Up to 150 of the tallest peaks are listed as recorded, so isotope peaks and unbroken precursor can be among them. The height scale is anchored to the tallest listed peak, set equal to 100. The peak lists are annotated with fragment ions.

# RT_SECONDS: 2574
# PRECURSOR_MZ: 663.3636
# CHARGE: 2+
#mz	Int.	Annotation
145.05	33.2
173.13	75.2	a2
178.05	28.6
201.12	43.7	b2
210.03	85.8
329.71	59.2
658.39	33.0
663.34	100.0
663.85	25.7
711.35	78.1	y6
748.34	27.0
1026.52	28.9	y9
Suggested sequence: TVVTTIHQPSSR (prob. 90%)
Precursor neutral mass: 1324.713 Da
Residues whose order the peaks leave open: T1-V2, T4-I6, H7-R12

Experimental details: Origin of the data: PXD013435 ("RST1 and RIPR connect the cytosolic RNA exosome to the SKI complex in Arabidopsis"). The sample originates from Arabidopsis thaliana. Conditions of this sample: strain: Col-0; material: flower buds. The digestion used trypsin. The instrument used was Q Exactive.